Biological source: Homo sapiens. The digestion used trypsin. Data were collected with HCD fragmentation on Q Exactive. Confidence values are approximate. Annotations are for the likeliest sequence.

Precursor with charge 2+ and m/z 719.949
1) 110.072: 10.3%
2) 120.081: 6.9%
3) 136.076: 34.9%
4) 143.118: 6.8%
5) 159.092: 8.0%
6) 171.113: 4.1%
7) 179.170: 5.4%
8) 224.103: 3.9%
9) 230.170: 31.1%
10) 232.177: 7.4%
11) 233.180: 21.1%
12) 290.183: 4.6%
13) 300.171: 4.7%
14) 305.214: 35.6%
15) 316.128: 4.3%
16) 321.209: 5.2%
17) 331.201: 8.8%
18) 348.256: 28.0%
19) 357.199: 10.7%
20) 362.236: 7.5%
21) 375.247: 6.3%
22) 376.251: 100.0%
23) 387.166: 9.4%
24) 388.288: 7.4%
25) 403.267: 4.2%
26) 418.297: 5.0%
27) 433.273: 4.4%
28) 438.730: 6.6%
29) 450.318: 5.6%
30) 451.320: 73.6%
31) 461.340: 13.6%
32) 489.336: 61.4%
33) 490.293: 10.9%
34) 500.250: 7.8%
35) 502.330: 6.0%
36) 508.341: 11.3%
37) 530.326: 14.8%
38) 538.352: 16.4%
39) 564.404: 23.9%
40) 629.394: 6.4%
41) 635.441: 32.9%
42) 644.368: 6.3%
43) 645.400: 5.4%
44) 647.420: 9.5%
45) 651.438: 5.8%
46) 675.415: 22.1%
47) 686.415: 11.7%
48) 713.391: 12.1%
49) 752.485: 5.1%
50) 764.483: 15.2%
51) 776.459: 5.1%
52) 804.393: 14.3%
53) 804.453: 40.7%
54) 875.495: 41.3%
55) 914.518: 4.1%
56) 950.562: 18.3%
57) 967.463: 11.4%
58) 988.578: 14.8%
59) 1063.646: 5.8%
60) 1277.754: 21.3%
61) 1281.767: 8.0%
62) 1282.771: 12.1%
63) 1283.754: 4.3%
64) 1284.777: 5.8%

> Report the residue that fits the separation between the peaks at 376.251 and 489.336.
It works out to 113.085, which fits leucine or isoleucine (L/I) (residue mass 113.084).

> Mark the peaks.
159.092 [immonium W]; 300.171 [internal IW]; 305.214 [tag ion]; 316.128 [internal WE]; 348.256 [a1]; 376.251 [b1]; 387.166 [internal WEA]; 451.320 [y1]; 461.340 [a2]; 489.336 [b2]; 500.250 [internal IWEA]; 564.404 [y2]; 635.441 [y3]; 647.420 [a3]; 675.415 [b3]; 764.483 [y4]; 776.459 [a4]; 804.453 [b4]; 875.495 [b5]; 950.562 [y5]; 988.578 [b6]; 1063.646 [y6]

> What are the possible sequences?
(+304.21)-AIWEAIK(+304.21)
Match probability: 0.99
Runners-up: nothing close

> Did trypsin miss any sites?
Missed cleavages: none.

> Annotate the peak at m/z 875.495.
m/z 875.495 = b5; the first 5 residues (AIWEA), charge 1+.